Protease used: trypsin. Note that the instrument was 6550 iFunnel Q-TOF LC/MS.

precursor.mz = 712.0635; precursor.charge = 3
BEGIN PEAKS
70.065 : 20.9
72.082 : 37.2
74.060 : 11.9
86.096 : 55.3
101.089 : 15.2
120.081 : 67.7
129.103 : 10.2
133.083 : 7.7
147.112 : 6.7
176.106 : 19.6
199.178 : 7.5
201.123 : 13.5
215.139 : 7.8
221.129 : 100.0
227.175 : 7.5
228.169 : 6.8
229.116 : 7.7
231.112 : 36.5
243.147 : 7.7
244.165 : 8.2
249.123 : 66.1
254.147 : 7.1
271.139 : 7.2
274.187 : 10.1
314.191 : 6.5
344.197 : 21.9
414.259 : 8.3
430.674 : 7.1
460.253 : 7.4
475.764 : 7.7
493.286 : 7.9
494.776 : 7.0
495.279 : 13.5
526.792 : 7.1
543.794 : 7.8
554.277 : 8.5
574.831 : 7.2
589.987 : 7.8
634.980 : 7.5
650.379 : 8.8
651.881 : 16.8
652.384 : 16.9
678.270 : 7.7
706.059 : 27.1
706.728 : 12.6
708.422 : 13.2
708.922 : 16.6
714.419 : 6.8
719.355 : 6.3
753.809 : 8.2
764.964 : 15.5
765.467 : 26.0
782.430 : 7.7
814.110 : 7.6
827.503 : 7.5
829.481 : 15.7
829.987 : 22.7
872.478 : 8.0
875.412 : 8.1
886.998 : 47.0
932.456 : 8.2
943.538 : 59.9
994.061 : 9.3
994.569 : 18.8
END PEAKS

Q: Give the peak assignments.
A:
m/z 147.112: y1
m/z 74.060: y1²⁺
m/z 651.881: y11²⁺
m/z 708.422: y12²⁺
m/z 764.964: y13²⁺
m/z 829.481: y14²⁺
m/z 886.998: y15²⁺
m/z 943.538: y16²⁺
m/z 994.061: y17²⁺
m/z 249.123: b2
m/z 719.355: b6
m/z 494.776: b8²⁺
m/z 129.103: y1-H2O
m/z 228.169: y2-H2O
m/z 460.253: y8-NH3²⁺
m/z 231.112: b2-H2O
m/z 344.197: b3-H2O
m/z 221.129: a2
m/z 706.059: p-H2O³⁺
m/z 199.178: int. LL-CO
m/z 201.123: int. TV
m/z 215.139: int. TL
m/z 227.175: int. LL
m/z 229.116: int. LD
m/z 70.065: imm. P
m/z 72.082: imm. V
m/z 86.096: imm. L/I
m/z 120.081: imm. F
m/z 652.384: y11²⁺ isotope
m/z 708.922: y12²⁺ isotope
m/z 765.467: y13²⁺ isotope
m/z 829.987: y14²⁺ isotope
m/z 994.569: y17²⁺ isotope

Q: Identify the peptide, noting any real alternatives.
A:
- FTLDELLRPLQQTVAYVK [secure, 99%]

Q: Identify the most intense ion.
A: m/z 221.129 is assigned as a2, that is, the first 2 residues (FT), charge 1+, minus CO.